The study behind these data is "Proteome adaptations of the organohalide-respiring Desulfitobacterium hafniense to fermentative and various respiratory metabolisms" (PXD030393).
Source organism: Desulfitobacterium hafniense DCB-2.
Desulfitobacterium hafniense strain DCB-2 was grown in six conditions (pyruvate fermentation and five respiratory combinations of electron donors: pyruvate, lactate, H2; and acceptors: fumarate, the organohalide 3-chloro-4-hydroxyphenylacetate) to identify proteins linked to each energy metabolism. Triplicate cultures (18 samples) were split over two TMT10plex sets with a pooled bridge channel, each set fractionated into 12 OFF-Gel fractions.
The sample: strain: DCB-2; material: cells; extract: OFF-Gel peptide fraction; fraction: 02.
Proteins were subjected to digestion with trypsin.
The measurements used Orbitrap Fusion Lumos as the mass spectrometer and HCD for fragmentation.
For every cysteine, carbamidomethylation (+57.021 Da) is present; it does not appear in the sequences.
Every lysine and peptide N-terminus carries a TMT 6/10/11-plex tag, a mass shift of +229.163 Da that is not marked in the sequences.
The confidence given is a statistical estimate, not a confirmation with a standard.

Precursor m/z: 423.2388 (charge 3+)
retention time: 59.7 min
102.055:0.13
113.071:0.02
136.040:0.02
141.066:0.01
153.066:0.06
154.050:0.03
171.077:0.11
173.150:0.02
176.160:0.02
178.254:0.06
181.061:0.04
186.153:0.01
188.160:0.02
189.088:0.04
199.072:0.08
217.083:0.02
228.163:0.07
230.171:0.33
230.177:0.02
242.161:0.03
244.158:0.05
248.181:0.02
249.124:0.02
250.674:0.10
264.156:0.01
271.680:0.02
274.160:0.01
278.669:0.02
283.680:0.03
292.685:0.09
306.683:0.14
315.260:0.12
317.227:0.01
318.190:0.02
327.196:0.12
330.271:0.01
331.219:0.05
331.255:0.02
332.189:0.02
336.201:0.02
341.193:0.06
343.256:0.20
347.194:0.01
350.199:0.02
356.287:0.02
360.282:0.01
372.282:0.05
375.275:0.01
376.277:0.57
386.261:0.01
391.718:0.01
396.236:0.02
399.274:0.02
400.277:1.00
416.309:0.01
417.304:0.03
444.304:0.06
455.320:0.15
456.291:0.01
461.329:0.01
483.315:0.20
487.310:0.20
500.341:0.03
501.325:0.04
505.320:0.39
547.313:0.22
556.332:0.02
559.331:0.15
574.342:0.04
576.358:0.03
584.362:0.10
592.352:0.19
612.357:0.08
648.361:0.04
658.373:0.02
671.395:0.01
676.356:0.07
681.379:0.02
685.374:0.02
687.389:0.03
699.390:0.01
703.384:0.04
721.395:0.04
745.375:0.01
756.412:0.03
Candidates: {"LGM[Oxidation]ESEK": 0.99}
Molecular formula: C48[13C]8H96N10[15N]2O18S
Calculated monoisotopic mass: 1266.6895 Da
Precursor error: +4.0 ppm
Intensity explained: 65%
Source protein: Glycine--tRNA ligase beta subunit (glyS, B8FUJ0)
Residues: 376-382
Species: Desulfitobacterium hafniense
Observed mass: 1266.695 Da
Order not fixed by the main ion series: none
Fragment ions:
376.277  y1
505.320  y2
592.352  y3
721.395  y4
343.256  b1
400.277  b2
547.313  b3
676.356  b4
487.310  y2-H2O
244.158  y2-H2O(2+)
574.342  y3-H2O
703.384  y4-H2O
483.315  b3-CH4SO
612.357  b4-CH4SO
699.390  b5-CH4SO
745.375  b5-H2O
315.260  a1
372.282  a2
648.361  a4
189.088  int ES-CO
199.072  int ES-H2O
217.083  int ES
102.055  E immonium
230.171  whole tag